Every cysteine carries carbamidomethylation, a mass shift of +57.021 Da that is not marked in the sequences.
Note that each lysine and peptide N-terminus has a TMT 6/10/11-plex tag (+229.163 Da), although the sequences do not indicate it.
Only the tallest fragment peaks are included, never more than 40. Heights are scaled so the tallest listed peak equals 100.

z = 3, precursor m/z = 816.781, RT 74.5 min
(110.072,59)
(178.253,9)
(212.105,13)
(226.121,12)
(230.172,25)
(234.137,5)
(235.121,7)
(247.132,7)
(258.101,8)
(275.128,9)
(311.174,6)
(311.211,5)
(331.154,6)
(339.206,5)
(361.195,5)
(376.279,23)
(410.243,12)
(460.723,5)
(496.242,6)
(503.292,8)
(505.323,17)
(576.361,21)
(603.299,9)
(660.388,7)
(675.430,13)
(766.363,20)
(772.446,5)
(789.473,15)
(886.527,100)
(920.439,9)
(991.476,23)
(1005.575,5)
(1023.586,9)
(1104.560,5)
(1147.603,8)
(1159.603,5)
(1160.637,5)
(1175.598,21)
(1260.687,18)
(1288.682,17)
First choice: unknown
Neutral mass: 2447.321 Da

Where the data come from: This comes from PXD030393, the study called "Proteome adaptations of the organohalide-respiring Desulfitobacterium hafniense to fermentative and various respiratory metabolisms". Sampled organism(s): Desulfitobacterium hafniense DCB-2. Sample details: strain: DCB-2; material: cells; extract: OFF-Gel peptide fraction; fraction: 05. The digestion used trypsin. The spectra come from Orbitrap Fusion Lumos, and fragmentation was by HCD.